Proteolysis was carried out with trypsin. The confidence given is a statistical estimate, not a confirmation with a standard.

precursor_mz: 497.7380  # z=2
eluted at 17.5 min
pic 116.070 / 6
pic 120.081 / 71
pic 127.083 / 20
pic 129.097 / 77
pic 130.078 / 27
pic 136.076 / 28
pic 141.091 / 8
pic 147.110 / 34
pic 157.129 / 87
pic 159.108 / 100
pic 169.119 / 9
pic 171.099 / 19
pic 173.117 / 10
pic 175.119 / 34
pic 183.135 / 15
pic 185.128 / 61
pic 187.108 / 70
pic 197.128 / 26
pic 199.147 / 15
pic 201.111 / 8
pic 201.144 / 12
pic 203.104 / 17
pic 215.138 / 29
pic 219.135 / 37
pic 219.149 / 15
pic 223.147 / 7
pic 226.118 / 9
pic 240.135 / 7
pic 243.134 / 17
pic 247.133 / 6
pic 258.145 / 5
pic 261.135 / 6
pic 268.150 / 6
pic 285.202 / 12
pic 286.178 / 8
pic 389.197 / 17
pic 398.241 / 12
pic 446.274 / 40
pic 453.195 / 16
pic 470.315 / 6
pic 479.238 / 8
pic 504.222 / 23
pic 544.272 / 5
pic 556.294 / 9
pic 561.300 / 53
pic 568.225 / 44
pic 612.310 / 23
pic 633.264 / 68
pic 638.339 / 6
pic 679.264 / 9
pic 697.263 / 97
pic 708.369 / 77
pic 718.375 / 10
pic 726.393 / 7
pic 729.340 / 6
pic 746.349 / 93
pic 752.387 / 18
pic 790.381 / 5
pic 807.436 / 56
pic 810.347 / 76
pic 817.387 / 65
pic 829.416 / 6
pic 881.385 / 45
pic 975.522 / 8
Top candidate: LAIEDMM[Oxidation]R
Estimated confidence: weak
Next best: LAIEDM[Oxidation]MR - weak
Marked peaks for the first candidate: 175.119 y1 | 185.128 b2 | 389.197 y3-64 | 453.195 y3 | 504.222 y4-64 | 568.225 y4 | 633.264 y5-64 | 697.263 y5 | 746.349 y6-64 | 810.347 y6 | 817.387 y7-64 | 881.385 y7